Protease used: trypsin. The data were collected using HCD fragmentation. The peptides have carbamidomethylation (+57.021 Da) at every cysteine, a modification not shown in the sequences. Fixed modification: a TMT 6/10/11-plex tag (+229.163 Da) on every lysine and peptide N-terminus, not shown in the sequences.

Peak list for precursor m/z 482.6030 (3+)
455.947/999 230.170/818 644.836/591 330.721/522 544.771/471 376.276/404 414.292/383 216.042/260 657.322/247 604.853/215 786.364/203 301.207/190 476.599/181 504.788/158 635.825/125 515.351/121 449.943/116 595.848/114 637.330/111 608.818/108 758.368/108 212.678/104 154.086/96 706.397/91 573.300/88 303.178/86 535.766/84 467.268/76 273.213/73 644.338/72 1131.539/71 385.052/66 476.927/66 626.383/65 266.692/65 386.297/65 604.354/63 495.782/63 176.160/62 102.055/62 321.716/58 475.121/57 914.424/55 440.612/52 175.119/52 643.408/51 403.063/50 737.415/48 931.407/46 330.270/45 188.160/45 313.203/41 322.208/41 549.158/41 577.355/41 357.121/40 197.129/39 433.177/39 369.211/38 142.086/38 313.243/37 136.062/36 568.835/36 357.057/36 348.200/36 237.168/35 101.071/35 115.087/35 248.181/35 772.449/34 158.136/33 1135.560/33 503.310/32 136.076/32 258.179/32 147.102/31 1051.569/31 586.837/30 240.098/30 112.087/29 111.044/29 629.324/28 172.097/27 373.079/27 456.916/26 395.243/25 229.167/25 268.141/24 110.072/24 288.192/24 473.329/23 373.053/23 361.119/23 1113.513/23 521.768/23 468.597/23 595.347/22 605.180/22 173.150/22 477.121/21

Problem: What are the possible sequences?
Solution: ALY[+79.9663]EQRK (99%)

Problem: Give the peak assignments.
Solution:
101.07 Q immonium
102.06 E immonium
112.09 R-NH3 immonium
136.08 Y immonium
216.04 Y(ph) immonium
230.17 whole tag
258.18 y2-NH3++
266.69 y2++
273.21 a1+
301.21 b1+
322.21 y3-NH3++
330.72 y3++
376.28 y1+
386.30 a2+
395.24 y4++
414.29 b2+
449.94 prec-H3PO4+++
476.60 prec-H2O+++
476.93 prec-NH3+++
515.35 y2-NH3+
535.77 b6++
573.30 y6++
629.32 a3+
643.41 y3-NH3+
657.32 b3+
758.37 a4+
772.45 y4-NH3+
786.36 b4+
914.42 b5+

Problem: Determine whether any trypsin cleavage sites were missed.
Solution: It contains 1, located after R6.

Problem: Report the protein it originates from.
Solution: Epidermal growth factor receptor kinase substrate 8 (EPS8, Q12929), residues 43 to 49.

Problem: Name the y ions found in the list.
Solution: y1, y2, y3, y4 and y6.